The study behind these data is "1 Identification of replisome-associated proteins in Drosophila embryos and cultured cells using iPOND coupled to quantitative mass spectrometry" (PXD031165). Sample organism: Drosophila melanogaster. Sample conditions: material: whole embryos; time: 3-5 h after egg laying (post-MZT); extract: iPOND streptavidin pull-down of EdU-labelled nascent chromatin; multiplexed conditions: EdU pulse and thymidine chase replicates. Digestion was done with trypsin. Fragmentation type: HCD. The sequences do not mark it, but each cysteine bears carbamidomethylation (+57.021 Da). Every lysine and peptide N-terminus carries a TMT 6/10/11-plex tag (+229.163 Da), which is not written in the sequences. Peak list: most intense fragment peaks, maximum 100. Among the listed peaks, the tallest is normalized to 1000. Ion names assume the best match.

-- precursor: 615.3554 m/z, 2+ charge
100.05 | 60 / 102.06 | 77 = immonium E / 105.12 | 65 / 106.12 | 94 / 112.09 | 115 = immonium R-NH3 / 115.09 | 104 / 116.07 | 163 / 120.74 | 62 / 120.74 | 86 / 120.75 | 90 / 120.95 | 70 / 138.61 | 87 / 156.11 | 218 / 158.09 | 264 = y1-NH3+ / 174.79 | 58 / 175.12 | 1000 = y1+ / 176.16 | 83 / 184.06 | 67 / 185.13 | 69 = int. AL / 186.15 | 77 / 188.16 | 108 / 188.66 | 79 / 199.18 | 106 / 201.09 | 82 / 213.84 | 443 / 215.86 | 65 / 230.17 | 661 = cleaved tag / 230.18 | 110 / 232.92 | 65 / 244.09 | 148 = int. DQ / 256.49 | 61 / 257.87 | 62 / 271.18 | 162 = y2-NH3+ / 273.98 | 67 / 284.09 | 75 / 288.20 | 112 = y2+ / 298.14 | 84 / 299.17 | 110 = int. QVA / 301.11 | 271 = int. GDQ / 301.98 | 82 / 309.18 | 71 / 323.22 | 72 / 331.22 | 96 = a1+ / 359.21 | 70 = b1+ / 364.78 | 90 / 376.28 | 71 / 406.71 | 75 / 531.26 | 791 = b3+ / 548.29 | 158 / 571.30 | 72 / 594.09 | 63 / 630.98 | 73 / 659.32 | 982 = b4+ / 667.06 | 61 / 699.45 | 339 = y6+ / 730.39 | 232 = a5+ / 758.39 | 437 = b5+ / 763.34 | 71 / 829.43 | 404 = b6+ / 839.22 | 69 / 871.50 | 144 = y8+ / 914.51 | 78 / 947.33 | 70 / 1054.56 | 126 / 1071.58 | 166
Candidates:
1) EGDQVALLR 99%
Mods: only the fixed ones
Mass error: -1.3 ppm
Matched intensity: 60%
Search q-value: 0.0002
Order not shown by the fragments: G2-D3